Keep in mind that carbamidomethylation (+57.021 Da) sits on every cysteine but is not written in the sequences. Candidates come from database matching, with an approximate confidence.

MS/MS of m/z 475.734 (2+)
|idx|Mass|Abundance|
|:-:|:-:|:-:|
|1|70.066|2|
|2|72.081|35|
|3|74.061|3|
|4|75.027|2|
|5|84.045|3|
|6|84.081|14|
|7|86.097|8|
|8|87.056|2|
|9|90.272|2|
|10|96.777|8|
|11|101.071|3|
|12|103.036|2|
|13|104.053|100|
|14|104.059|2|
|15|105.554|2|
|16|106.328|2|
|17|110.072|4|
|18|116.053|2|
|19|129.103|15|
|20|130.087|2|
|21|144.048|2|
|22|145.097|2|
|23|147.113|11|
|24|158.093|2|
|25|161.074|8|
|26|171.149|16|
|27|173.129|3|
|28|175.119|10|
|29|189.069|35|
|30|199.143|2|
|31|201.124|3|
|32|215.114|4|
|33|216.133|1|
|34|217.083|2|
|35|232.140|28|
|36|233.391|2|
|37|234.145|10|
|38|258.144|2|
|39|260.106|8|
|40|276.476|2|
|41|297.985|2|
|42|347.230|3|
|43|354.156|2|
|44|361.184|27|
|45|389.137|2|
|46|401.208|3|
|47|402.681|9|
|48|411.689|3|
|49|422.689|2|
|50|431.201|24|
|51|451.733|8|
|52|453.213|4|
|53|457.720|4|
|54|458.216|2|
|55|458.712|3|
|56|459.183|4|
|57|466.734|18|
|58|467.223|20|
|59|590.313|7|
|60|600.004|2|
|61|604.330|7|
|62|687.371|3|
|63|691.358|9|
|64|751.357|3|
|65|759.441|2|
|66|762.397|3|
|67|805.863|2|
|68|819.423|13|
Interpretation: MGATDQLSK
Conf.: very high
Other candidates: nothing close
PTMs: none
Chemical formula: C38H67N11O15S
Monoisotopic mass: 949.4539 Da
Share of listed intensity explained: 55%
Bonds covered: 7 of 8
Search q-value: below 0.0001
Protein match: 2,3-dihydro-2,3-dihydroxybenzoate dehydrogenase (entA, P15047)
Position in protein: 85-93
Residues whose order the peaks leave open: D5-Q6
Fragment assignments: immonium M (104.053), b(2) (189.069), p-17(2+) (467.223), p-18(2+) (466.734), y(1)-18 (129.103), immonium K-17 (84.081), y(8) (819.423), y(1) (147.113), y(2) (234.145), y(6) (691.358), a(2) (161.074), immonium L/I (86.097), b(3) (260.106), y(5) (590.313), immonium Q (101.071), immonium Q-17 (84.045), y(3) (347.230), y(7) (762.397), y(8)-18(2+) (401.208), internal LS-28 (173.129), internal LS (201.124), immonium T (74.061), y(1)-17 (130.087), internal TD (217.083), y(2)-18 (216.133)

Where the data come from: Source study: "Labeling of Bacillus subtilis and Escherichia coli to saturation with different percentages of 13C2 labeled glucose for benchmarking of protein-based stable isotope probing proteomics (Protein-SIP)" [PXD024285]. Species listed for the study: Escherichia coli and Bacillus subtilis subsp. subtilis 6051-HGW. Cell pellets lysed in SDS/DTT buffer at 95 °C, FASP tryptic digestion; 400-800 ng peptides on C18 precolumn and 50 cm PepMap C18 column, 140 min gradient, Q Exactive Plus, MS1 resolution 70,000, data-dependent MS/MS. The sample: strain: K12; material: cells; medium: M9 minimal medium with glucose; treatment: glucose-2-13C labeling; dose: 0% 13C2 glucose (natural abundance). The enzyme used for digestion was trypsin. The mass spectrometer used was Q Exactive Plus, with HCD as the fragmentation method.